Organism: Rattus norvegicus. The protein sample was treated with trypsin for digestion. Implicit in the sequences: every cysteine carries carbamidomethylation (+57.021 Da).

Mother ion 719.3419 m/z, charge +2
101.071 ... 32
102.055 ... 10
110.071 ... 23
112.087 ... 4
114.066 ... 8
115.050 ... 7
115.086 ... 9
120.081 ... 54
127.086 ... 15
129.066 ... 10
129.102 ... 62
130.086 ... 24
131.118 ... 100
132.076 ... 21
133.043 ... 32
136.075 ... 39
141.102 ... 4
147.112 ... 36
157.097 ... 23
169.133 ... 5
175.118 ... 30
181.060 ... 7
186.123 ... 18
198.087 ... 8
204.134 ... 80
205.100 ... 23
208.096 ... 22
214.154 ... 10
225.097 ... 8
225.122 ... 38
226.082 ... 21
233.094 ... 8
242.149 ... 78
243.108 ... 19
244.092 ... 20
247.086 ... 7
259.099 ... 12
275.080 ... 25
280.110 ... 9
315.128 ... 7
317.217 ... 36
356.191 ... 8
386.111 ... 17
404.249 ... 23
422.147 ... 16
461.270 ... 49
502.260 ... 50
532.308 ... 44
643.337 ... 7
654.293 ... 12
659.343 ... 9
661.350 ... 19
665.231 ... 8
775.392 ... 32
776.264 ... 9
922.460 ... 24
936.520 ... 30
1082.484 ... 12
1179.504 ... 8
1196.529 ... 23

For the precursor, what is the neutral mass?
By the relation M = (m/z − 1.00728) × 2, M is 1436.669 Da.

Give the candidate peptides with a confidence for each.
IQNCFNEAGSLGK, probability 0.99

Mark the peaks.
* 204.134 = y2
* 242.149 = b2
* 129.102 = y1-H2O
* 120.081 = Imm-F
* 461.270 = y5
* 532.308 = y6
* 225.122 = b2-NH3
* 147.112 = y1
* 317.217 = y3
* 101.071 = Imm-Q
* 133.043 = Imm-C(cam)
* 775.392 = y8
* 275.080 = internal NC
* 130.086 = y1-NH3
* 922.460 = y9
* 1196.529 = y11
* 404.249 = y4
* 226.082 = internal NE-H2O
* 244.092 = internal NE
* 243.108 = internal QN
* 661.350 = y7
* 186.123 = y2-H2O
* 422.147 = internal NCF
* 1082.484 = y10
* 129.066 = internal AG
* 102.055 = Imm-E
* 214.154 = a2
* 1179.504 = y11-NH3
* 356.191 = b3
* 247.086 = internal NC-CO
* 643.337 = y7-H2O
* 315.128 = internal NEA